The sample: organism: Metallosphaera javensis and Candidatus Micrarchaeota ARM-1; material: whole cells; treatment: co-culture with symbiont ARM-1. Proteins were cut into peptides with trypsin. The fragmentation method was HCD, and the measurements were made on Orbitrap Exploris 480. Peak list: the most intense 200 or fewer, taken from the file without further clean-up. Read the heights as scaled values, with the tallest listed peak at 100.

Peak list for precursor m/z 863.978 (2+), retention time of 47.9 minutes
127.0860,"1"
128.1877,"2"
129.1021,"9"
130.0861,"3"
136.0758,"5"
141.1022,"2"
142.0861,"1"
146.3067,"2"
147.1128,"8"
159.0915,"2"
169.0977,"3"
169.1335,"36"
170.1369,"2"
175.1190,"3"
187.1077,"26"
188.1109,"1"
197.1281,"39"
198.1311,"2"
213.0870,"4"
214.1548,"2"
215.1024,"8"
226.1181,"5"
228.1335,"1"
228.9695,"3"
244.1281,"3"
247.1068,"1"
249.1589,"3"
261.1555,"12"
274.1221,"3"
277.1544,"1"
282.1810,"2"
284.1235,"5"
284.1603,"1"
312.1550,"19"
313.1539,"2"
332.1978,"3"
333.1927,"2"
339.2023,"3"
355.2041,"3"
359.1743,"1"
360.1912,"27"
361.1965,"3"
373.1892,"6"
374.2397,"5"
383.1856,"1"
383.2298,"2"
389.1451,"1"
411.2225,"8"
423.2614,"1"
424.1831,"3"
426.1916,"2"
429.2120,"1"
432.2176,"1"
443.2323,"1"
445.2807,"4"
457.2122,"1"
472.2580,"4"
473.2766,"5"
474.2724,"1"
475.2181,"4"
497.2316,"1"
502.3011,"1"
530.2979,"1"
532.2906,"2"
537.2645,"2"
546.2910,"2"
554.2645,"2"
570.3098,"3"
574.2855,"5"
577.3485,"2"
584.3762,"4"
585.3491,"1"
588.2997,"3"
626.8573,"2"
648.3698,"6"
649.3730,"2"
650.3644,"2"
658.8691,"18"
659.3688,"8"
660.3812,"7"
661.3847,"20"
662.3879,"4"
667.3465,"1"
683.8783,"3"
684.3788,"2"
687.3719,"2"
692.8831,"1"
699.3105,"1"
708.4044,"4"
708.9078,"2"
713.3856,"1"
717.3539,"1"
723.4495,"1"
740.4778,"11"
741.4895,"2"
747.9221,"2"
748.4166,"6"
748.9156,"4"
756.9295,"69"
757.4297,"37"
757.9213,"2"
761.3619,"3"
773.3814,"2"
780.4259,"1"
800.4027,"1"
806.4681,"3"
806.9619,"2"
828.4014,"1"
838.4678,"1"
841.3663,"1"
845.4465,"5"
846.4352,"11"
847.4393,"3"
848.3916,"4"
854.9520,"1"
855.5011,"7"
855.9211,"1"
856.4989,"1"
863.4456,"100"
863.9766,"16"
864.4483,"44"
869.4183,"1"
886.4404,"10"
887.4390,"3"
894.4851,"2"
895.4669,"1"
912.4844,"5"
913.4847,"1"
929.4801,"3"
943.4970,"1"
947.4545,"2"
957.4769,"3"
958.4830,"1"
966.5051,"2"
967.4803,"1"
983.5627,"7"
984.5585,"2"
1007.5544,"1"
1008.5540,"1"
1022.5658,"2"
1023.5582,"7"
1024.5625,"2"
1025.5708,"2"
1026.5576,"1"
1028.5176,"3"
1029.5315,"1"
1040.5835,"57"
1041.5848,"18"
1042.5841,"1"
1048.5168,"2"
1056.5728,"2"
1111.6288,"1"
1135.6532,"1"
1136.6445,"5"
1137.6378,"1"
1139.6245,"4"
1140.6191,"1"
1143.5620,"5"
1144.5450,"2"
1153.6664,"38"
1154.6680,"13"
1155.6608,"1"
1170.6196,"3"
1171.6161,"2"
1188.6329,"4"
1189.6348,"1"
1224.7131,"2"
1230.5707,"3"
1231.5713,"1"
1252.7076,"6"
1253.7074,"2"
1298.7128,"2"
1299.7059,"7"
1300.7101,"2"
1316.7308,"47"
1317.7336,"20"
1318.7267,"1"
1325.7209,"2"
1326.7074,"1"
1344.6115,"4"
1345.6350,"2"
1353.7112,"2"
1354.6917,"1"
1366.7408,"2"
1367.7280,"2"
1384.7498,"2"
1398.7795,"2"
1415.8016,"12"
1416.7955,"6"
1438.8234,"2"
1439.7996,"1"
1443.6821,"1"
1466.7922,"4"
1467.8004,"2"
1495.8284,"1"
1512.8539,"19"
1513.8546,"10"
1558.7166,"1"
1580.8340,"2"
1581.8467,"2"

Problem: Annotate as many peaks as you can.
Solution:
  129.1021 y1-H2O
  130.0861 y1-NH3
  136.0758 Imm-Y
  147.1128 y1
  169.1335 internal VP-CO
  170.1369 internal VP-CO 13C
  187.1077 a2
  188.1109 a2 13C
  197.1281 internal VP
  198.1311 internal VP 13C
  215.1024 b2
  228.1335 internal LN
  244.1281 y2-NH3
  249.1589 internal YL-CO
  261.1555 y2
  277.1544 internal YL
  284.1603 a3
  312.1550 b3
  360.1912 internal PVY
  361.1965 internal PVY 13C
  374.2397 y3
  383.2298 a4
  411.2225 b4
  457.2122 internal GQDR
  473.2766 internal PVYL
  530.2979 internal PVYLG
  546.2910 a5
  574.2855 b5
  584.3762 y5
  658.8691 y11(2+)
  659.3688 y11(2+) 13C
  687.3719 b6
  708.4044 y12(2+)
  708.9078 y12(2+) 13C
  723.4495 y6-NH3
  740.4778 y6
  747.9221 y13-H2O(2+)
  748.4166 y13-NH3(2+)
  748.9156 y13-NH3(2+) 13C
  756.9295 y13(2+)
  757.4297 y13(2+) 13C
  806.4681 y14(2+)
  855.5011 y7
  856.4989 y7 13C
  863.9766 prec(2+)
  983.5627 y8
  984.5585 y8 13C
  1022.5658 y9-H2O
  1023.5582 y9-NH3
  1024.5625 y9-NH3 13C
  1025.5708 y9-NH3 13C2
  1040.5835 y9
  1041.5848 y9 13C
  1042.5841 y9 13C2
  1135.6532 y10-H2O
  1136.6445 y10-NH3
  1137.6378 y10-NH3 13C
  1153.6664 y10
  1154.6680 y10 13C
  1298.7128 y11-H2O
  1299.7059 y11-NH3
  1300.7101 y11-NH3 13C
  1316.7308 y11
  1317.7336 y11 13C
  1318.7267 y11 13C2
  1325.7209 a12
  1353.7112 b12
  1398.7795 y12-NH3
  1415.8016 y12
  1416.7955 y12 13C
  1466.7922 b13
  1467.8004 b13 13C
  1495.8284 y13-NH3
  1512.8539 y13
  1513.8546 y13 13C
  1580.8340 b14
  1581.8467 b14 13C

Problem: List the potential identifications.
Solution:
* DVPVYLGQDRPILNK, 99%

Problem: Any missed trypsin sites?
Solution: Zero.

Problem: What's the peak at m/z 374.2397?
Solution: m/z 374.2397: y3, the last 3 residues (LNK), charge 1+.

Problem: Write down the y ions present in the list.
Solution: y1, y2, y3, y5, y6, y7, y8, y9, y10, y11, y12, y13 and y14.